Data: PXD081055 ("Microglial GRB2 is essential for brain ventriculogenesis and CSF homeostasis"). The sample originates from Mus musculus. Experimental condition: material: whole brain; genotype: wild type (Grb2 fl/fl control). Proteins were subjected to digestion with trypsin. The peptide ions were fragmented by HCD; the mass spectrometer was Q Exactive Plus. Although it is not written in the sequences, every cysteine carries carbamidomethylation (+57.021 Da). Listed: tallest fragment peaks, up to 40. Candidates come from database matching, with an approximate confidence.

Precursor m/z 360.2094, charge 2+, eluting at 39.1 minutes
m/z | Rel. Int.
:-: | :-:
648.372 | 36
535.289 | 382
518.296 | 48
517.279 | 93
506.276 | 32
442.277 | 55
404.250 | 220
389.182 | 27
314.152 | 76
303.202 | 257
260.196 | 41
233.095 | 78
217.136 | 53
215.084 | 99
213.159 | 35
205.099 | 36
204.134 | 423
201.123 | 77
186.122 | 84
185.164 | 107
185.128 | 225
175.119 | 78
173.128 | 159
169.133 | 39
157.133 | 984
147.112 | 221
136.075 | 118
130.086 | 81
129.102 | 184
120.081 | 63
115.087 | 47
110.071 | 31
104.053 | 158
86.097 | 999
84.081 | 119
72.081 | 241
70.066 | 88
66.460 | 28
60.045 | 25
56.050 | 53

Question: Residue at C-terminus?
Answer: Lysine, written K.

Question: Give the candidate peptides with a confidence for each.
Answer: ALMTVGK
Est. probability: 99%

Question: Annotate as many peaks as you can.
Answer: 72.081 is immonium V; 84.081 is immonium K-NH3; 86.097 is immonium L/I; 104.053 is immonium M; 129.102 is y1-H2O; 130.086 is y1-NH3; 147.112 is y1; 157.133 is a2; 173.128 is int. TV-CO; 185.128 is b2; 186.122 is y2-H2O; 201.123 is int. TV; 204.134 is y2; 205.099 is int. MT-CO; 215.084 is int. MT-H2O; 233.095 is int. MT; 303.202 is y3; 389.182 is int. MTVG; 404.250 is y4; 517.279 is y5-H2O; 535.289 is y5; 648.372 is y6

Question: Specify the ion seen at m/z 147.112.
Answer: m/z 147.112 = y1; the last residue (K), charge 1+.

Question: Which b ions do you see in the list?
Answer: b2.